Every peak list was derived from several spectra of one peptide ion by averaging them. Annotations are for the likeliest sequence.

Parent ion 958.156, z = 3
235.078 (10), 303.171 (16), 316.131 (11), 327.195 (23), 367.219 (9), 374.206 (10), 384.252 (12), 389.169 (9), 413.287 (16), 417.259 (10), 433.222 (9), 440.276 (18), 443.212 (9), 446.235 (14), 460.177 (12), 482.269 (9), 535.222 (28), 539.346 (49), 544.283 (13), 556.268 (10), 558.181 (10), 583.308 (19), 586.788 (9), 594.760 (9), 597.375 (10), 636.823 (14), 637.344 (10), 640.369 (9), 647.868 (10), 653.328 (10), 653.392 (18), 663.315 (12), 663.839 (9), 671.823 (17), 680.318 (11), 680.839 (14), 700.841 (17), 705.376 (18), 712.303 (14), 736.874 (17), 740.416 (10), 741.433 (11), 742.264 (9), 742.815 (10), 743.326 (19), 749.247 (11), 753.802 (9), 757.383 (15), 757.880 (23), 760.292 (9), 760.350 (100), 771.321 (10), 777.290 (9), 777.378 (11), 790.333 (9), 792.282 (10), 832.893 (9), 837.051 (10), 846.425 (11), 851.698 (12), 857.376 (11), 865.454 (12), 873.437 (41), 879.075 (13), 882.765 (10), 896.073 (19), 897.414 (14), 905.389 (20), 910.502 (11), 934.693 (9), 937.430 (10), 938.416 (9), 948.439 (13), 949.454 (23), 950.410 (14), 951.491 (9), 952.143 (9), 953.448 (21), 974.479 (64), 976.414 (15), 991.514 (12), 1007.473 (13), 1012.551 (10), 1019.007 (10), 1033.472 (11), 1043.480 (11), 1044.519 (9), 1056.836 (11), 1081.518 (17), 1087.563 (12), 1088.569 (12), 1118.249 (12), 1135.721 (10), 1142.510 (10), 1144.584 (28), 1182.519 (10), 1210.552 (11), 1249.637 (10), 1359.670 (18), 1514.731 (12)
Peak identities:
* 760.350 = y6
* 974.479 = y8
* 539.346 = b5
* 873.437 = y7
* 1144.584 = y10
* 327.195 = b3
* 743.326 = y6-NH3
* 653.392 = b6
* 1359.670 = y12
* 440.276 = b4
* 671.823 = y12-NH3 2+
* 736.874 = y13 2+
* 303.171 = y2
* 636.823 = y11 2+
* 544.283 = y9 2+
* 1007.473 = y18-H2O 2+
* 1088.569 = y9 iso1
* 1087.563 = y9
* 910.502 = b9-H2O
* 740.416 = b7
* 952.143 = precursor-H2O 3+
Proposed peptides:
- VVQLVNSTSDEDLLSQGLTLNDDLQR: very high, 99%
Modified residues: none | Molecular formula: C120H202N34O47 | Monoisotopic mass: 2871.4462 Da | Share of listed intensity explained: 36% | Order taken from the database: V1-Q3, T8-L13, N21-L24, Q25-R26

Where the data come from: Organism: Zea mays. Ions fragmented via CID.